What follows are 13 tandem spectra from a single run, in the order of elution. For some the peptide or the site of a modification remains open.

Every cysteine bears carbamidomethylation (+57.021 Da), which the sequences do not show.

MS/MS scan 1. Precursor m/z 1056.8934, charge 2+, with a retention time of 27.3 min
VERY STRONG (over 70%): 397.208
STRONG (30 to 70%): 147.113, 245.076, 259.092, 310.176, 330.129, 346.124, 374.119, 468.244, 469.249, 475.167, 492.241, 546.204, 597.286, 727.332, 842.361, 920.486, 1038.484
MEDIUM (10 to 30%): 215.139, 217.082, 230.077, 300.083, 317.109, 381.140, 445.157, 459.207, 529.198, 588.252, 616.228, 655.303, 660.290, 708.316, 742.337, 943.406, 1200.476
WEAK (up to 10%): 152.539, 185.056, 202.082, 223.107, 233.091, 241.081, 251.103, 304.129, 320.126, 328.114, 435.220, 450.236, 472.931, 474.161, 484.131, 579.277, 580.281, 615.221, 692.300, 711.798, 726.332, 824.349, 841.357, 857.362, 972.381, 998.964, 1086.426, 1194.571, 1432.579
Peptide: SNDDSYGSSNNDDSYGSSNK (prob. 0.90)
Elemental formula: C81H117N25O42
Mass error: -3.1 ppm
Species: Saccharomyces cerevisiae
Annotation:
ion	m/z
y5	492.241
y1	147.113
b3-17	300.083
y6	655.303
y7	742.337
y11	1200.476
b3	317.109
b2-17	185.056
y10	1086.426
b2	202.082
y8	857.362
y9	972.381
y4	435.220

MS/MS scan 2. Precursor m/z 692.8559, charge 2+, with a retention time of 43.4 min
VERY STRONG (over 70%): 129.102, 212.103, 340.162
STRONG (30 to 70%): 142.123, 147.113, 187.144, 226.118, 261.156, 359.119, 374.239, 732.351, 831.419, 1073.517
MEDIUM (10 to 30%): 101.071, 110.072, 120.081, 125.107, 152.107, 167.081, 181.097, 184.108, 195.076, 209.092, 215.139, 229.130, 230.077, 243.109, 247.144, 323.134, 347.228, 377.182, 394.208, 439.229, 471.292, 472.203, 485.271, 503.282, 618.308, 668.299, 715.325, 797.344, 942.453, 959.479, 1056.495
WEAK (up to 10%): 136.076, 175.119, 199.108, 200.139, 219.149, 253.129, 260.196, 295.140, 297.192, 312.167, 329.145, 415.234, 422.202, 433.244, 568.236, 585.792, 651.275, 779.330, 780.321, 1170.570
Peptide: LTPNQVNDELNK (prob. 0.99)
Elemental formula: C58H97N17O22
Mass error: -1.6 ppm
Species: Saccharomyces cerevisiae
Annotation:
ion	m/z
int. PNQ	340.162
y1-18	129.102
y2	261.156
y6	732.351
a2	187.144
y7	831.419
y1	147.113
y9	1073.517
int. NDE	359.119
y3	374.239
y4	503.282
y5	618.308
int. PNQV	439.229
y8-17	942.453
b2	215.139
int. NDEL	472.203
y8	959.479
y6-17	715.325
imm(Q)	101.071
int. PNQVND	668.299
y4-18	485.271
y9-17	1056.495
int. VND	329.145
y10	1170.570
y10^2	585.792

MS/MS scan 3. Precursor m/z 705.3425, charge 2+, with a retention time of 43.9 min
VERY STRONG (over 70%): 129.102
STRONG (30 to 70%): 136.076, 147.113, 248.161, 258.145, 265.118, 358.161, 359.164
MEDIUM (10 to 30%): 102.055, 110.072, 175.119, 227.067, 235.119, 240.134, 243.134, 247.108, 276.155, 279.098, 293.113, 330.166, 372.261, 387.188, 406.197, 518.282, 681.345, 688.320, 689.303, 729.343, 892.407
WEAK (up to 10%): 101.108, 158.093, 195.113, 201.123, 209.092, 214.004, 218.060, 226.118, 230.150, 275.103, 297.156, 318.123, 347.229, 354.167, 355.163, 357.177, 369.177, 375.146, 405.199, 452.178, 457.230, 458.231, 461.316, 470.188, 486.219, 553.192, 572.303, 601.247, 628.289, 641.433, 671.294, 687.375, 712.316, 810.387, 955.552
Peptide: KDDQLEYLEEK (prob. 0.99)
Elemental formula: C61H96N14O24
Mass error: -1.2 ppm
Annotation:
ion	m/z
y1-18	129.102
imm(Y)	136.076
y2-18	258.145
y1	147.113
y3-18	387.188
y2	276.155
y4	518.282
imm(E)	102.055
int. LEY	406.197
y5	681.345
b7	892.407
b6	729.343
y3	405.199
b2-18	226.118
b4-17	470.188
y6	810.387
a1	101.108
b6-17	712.316
int. DQL	357.177
int. DQLE	486.219

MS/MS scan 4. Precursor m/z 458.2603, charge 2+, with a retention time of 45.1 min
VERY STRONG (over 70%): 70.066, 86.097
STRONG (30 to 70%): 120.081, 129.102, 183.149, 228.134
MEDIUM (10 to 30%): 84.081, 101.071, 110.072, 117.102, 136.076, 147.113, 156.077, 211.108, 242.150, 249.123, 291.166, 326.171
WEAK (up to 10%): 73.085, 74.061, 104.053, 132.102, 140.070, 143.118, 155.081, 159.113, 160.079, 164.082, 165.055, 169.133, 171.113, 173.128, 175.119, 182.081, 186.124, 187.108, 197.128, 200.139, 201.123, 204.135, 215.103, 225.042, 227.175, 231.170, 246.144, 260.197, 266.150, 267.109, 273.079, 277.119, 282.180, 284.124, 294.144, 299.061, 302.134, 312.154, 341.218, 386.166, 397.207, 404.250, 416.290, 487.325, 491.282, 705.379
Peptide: PLDVSISGK (prob. 0.99)
Elemental formula: C40H70N10O14
Mass error: -1.4 ppm
Species: Saccharomyces cerevisiae
Annotation:
ion	m/z
imm(P)	70.066
imm(L/I)	86.097
a2	183.149
y1-18	129.102
y3	291.166
y1	147.113
imm(K-17)	84.081
b3	326.171
y5	491.282
int. DVS-18	284.124
int. DVS	302.134
y2	204.135
int. SI	201.123
int. SI-28	173.128
int. DV	215.103
y4	404.250
y2-17	187.108
y2-18	186.124
y5^2	246.144
y7	705.379

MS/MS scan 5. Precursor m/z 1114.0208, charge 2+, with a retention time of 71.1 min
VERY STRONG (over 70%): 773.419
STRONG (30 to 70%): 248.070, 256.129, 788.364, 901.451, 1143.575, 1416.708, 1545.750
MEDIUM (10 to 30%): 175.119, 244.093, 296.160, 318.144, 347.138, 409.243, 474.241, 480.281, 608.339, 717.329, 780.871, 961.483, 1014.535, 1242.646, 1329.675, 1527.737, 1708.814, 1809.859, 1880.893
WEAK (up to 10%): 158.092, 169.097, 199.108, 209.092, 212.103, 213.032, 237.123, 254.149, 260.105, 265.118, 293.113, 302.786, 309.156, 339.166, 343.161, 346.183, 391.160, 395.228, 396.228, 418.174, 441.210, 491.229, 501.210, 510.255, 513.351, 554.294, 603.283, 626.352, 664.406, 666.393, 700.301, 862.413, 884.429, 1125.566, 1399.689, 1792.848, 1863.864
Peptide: SCVATYESSVEIIANEQGNR (prob. 0.99)
Elemental formula: C91H147N27O36S
Mass error: +2.1 ppm
Annotation:
ion	m/z
y13	1416.708
y7	788.364
y10	1143.575
b2	248.070
y8	901.451
y14	1545.750
b3	347.138
y9	1014.535
y4	474.241
y12	1329.675
y11	1242.646
y15	1708.814
y6	717.329
y16	1809.859
int. NE	244.093
y1	175.119
y17	1880.893
y14-18	1527.737
int. YE	293.113
y3	346.183
y5	603.283
int. TY	265.118
int. CV	260.105
y6-17	700.301
int. TY-28	237.123
b4	418.174
y1-17	158.092
y10-18	1125.566
b5-18	501.210
y13-17	1399.689
y8-17	884.429
y16-17	1792.848

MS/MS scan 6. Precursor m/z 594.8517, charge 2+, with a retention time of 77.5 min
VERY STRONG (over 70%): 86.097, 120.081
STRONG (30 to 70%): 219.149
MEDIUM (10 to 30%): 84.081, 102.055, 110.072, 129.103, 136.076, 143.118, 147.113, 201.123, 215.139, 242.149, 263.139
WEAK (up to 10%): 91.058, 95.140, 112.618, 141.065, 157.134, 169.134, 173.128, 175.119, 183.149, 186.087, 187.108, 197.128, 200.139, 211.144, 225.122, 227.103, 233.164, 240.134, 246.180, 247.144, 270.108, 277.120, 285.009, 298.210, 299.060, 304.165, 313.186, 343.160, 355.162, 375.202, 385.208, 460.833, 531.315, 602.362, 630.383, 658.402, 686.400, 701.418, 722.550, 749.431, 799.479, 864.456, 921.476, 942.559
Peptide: FVGAIAVGDLVK (prob. 0.90)
Elemental formula: C56H93N13O15
Mass error: -2.2 ppm
Species: Saccharomyces cerevisiae
Annotation:
ion	m/z
imm(L/I)	86.097
imm(F)	120.081
a2	219.149
imm(K-17)	84.081
y1	147.113
y1-18	129.103
int. GAI	242.149
b3	304.165
y10	942.559
int. GAIA	313.186
b2	247.144
y7	701.418
y5	531.315
int. AVGD	343.160
b4	375.202
y2	246.180
int. VGDL	385.208
y6	630.383

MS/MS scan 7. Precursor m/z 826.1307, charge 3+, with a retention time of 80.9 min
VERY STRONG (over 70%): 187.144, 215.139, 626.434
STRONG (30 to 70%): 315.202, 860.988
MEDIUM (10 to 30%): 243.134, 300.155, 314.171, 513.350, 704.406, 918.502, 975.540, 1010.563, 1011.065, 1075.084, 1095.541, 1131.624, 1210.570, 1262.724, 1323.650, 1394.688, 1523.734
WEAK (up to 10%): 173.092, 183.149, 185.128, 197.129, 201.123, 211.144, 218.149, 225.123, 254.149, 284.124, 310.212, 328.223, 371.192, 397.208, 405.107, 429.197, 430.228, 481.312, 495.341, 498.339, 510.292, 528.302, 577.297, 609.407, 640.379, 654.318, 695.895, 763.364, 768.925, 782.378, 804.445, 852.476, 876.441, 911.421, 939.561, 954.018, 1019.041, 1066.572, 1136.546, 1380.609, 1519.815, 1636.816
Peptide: TLLEAIDAIEQPSRPTDKPLRL (prob. 0.99)
Elemental formula: C109H186N30O35
Mass error: +0.2 ppm
Species: Saccharomyces cerevisiae
Annotation:
ion	m/z
y5	626.434
a2	187.144
b2	215.139
y15^2	860.988
y16^2	918.502
int. LE	243.134
y18^2 iso1	1011.065
y19^2	1075.084
y18^2	1010.563
int. AID	300.155
int. LEA	314.171
y20^2	1131.624
y12^2	704.406
y11-17	1262.724
b2-18	197.129
y8	939.561
y13^2	768.925
b3	328.223
y4	498.339
int. KPLR	495.341
y11^2	640.379
int. LE-18	225.123
y12-17^2	695.895
y19-17^2	1066.572
y5-17	609.407
int. IEQ	371.192
int. PL	211.144
b5-18	510.292
y4-17	481.312
b5	528.302
int. AI	185.128
b3-18	310.212
int. PSRPTD	654.318
int. EAID	429.197
y15-17^2	852.476
int. PL-28	183.149
b14-18	1519.815

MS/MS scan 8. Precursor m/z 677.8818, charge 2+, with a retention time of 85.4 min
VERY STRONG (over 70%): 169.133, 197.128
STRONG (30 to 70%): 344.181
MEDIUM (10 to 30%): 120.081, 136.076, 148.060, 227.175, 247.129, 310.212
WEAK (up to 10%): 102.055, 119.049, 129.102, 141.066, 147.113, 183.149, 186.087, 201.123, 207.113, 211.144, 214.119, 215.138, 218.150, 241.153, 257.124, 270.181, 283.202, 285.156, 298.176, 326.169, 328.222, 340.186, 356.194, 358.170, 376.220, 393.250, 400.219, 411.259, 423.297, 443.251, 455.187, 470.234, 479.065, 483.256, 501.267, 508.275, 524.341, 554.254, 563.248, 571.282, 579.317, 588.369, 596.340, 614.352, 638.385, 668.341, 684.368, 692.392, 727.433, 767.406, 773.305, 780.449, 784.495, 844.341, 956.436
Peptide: LLTLTNAANVPVE (prob. 0.99)
Elemental formula: C60H103N15O20
Mass error: -1.0 ppm
Species: Saccharomyces cerevisiae
Annotation:
ion	m/z
y3	344.181
y2	247.129
b3-18	310.212
y1	148.060
b2	227.175
b3	328.222
b7	727.433
int. NAA	257.124
imm(E)	102.055
y3-18	326.169
int. ANV	285.156
y4	443.251
b4-18	423.297
int. LTNA	400.219
int. TNAA	358.170
b6-18	638.385
int. AANV	356.194
b5-18	524.341

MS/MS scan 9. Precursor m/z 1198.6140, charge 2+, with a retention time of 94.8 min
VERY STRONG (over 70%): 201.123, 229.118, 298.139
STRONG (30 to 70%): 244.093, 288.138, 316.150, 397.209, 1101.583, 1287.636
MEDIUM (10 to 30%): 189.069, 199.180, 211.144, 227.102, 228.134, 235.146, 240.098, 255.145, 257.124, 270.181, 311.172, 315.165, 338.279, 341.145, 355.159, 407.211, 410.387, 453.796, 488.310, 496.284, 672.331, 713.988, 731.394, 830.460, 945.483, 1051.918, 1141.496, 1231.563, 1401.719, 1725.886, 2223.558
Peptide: DLSVQQPEVLGEGVDVNEDLIK (prob. 0.90)
Elemental formula: C103H170N26O39
Mass error: +0.7 ppm
Species: Saccharomyces cerevisiae
Annotation:
ion	m/z
b2	229.118
b3-18	298.139
a2	201.123
b3	316.150
b4-18	397.209
y10	1101.583
int. NE	244.093
y12	1287.636
y6	731.394
int. QQ	257.124
y16	1725.886
y8	945.483
int. SVQ	315.165
y7	830.460
int. VQ	228.134
int. PE	227.102
int. VLG	270.181
y4	488.310
int. QPE	355.159

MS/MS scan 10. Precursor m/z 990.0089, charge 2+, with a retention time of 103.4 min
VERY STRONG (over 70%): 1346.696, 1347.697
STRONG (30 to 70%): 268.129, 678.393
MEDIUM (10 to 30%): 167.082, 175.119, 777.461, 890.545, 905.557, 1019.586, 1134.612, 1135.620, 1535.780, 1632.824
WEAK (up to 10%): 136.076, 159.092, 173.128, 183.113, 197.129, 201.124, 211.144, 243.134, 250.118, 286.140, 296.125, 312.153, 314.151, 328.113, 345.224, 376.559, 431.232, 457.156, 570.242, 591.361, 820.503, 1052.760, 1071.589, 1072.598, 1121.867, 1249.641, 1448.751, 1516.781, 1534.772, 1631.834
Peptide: VTFPSTPDDELVSFVGLR (prob. 0.99)
Elemental formula: C90H139N21O29
Mass error: -0.8 ppm
Species: Saccharomyces cerevisiae
Annotation:
ion	m/z
y12 iso1	1347.697
y12	1346.696
int. PST-18	268.129
y6	678.393
y9	1019.586
y10 iso1	1135.620
y8	890.545
y10	1134.612
y1	175.119
y7	777.461
b2	201.124
int. PDD	328.113
y15	1631.834
y11	1249.641
b2-18	183.113
y5	591.361
int. EL	243.134
y3	345.224
int. PDDEL	570.242
a2	173.128
y14	1534.772
int. PST	286.140
int. PDDE	457.156

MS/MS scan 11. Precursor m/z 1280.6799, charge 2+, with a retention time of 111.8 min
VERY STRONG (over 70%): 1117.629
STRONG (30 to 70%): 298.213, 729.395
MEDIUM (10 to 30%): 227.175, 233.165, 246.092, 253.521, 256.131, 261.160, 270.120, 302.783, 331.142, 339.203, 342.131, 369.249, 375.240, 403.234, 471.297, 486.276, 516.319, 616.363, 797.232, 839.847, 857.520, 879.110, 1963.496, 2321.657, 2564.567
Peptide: ILAAFIETPEDGSVPYLQNLIEK (prob. 0.90)
Elemental formula: C118H186N26O37
Mass error: -0.8 ppm
Species: Saccharomyces cerevisiae
Annotation:
ion	m/z
y9	1117.629
y13-18^2	729.395
b3	298.213
int. LAAF	403.234
int. FI-28	233.165
b4	369.249
b5	516.319
y7	857.520
int. FI	261.160
y5	616.363
int. PED	342.131
b2	227.175

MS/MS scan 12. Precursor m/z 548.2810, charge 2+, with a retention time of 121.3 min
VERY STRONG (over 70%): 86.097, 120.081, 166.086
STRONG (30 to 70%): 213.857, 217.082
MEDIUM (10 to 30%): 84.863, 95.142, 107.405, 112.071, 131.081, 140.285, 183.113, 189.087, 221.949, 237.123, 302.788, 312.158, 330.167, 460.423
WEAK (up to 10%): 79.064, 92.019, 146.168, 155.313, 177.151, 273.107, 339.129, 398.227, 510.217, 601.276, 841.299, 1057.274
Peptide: SELSEILSAF (prob. 0.60); other (prob. 0.40)
Annotation:
ion	m/z
imm(F)	120.081
imm(L/I)	86.097
y1	166.086
b2	217.082
a2	189.087
y2	237.123
b3-18	312.158
b3	330.167

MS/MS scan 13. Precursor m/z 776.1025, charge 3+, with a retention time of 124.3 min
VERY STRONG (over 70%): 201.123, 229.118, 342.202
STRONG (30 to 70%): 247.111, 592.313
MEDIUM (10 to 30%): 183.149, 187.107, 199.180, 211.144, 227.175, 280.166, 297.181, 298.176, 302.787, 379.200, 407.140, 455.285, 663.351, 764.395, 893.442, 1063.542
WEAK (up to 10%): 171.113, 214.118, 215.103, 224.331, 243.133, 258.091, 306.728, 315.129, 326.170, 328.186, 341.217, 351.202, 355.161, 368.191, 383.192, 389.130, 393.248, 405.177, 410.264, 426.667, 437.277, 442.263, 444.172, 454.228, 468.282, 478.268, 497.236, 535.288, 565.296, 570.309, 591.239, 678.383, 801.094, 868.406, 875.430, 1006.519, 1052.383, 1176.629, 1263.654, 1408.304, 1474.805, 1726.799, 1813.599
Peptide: DLLLLDVAPLSLGIETAGGVMTK (prob. 0.99)
Elemental formula: C104H180N24O33S
Mass error: -0.4 ppm
Annotation:
ion	m/z
b2	229.118
b3	342.202
a2	201.123
y6	592.313
y3	379.200
y8	764.395
int. PLS-18	280.166
y7	663.351
b4	455.285
y9	893.442
int. PLS	298.176
y11	1063.542
int. PL	211.144
int. LL-28	199.180
int. PL-28	183.149
int. LL	227.175
int. DV-28	187.107
int. DVAP	383.192
int. PLSLG	468.282
int. LDV	328.186
y13	1263.654
y9-18	875.430
int. VA	171.113
int. DV	215.103
y5	535.288
int. GGV	214.118
int. IE	243.133
y12	1176.629
b4-18	437.277
y10	1006.519
y4	478.268

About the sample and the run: organism=Saccharomyces cerevisiae. Cells lysed by sonication in ProteaseMAX, reduced, alkylated, trypsin digested, desalted on Oasis HLB. Nano LC C18 (120 min gradient) on Q Exactive HF, DDA top 15. Sample conditions: medium: YPD. Digestion protease: trypsin. The instrument used was Q Exactive HF.